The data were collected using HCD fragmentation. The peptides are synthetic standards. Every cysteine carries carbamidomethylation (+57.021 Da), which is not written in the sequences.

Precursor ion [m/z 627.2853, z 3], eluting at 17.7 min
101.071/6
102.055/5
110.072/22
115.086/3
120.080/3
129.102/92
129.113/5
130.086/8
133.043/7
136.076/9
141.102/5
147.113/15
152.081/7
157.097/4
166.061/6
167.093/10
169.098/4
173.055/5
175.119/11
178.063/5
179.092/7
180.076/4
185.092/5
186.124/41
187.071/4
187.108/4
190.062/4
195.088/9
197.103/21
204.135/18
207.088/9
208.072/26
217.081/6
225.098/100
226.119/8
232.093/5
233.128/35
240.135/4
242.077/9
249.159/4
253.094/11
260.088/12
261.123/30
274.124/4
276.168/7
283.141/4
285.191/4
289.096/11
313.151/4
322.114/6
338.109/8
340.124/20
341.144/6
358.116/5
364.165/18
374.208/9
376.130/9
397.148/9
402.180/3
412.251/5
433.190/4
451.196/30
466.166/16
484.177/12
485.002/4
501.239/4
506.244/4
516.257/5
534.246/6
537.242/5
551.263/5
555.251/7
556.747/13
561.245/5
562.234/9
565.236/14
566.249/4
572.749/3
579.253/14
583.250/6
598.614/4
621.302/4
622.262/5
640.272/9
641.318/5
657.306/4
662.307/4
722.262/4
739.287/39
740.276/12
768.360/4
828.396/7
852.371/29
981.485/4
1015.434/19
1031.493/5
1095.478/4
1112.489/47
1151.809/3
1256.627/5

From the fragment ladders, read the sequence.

In neutral form, the 3+ precursor at m/z 627.2853 has a mass of 1878.834 Da.

For the y series, read from the C-terminus and start from water plus a proton (19.018):
y1 147.113: +128.095 = K
y2 204.135: +57.022 = G
y3 364.165: +160.030 = C(+57.02)
y4 451.196: +87.031 = S
y5 579.253: +128.057 = Q
y6 739.287: +160.034 = C(+57.02)
y7 852.371: +113.084 = L/I
y8 1015.434: +163.063 = Y
y9 1112.489: +97.055 = P
Last y ion to MH+: 767.35 = residues not identified by this step

b ladder from the N-terminus, baseline proton = 1.007:
b2 225.098: +224.091 = perhaps H + S (order unknown)
b3 340.124: +115.026 = D
b4 397.148: +57.024 = G
b5 484.177: +87.029 = S
b6 583.250: +99.073 = V
b7 640.272: +57.022 = G
b8 768.360: +128.088 = K

From these steps alone: <224.091>DGSVGKPYLCQSCGK. Each L may be isoleucine.

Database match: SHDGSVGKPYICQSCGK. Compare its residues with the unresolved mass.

224.091 Da is SH, whose residues add up to 224.091.
The whole peptide comes to 1878.835 Da, against 1878.834 measured.

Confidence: confident
Peak assignments: 101.071 [imm Q]; 110.072 [imm H]; 129.102 [y1-H2O]; 130.086 [y1-NH3]; 133.043 [imm C(cam)]; 136.076 [imm Y]; 147.113 [y1]; 157.097 [VG internal]; 173.055 [DG internal]; 186.124 [y2-H2O]; 187.108 [y2-NH3]; 197.103 [a2]; 204.135 [y2]; 207.088 [b2-H2O]; 225.098 [b2]; 233.128 [PY-CO internal]; 242.077 [DGS-H2O internal]; 253.094 [HD internal]; 260.088 [DGS internal]; 261.123 [PY internal]; 274.124 [IC internal]; 285.191 [VGK internal]; 289.096 [CQ internal]; 322.114 [b3-H2O]; 340.124 [b3]; 358.116 [CQS-H2O internal]; 364.165 [y3]; 374.208 [PYI internal]; 376.130 [CQS internal]; 397.148 [b4]; 402.180 [ICQ internal]; 433.190 [y4-H2O]; 451.196 [y4]; 466.166 [b5-H2O]; 484.177 [b5]; 555.251 [a6]; 556.747 [y9²⁺]; 561.245 [y5-H2O]; 562.234 [y5-NH3]; 565.236 [b6-H2O]; 579.253 [y5]; 583.250 [b6]; 622.262 [b7-H2O]; 640.272 [b7]; 722.262 [y6-NH3]; 739.287 [y6]; 768.360 [b8]; 852.371 [y7]; 1015.434 [y8]; 1112.489 [y9]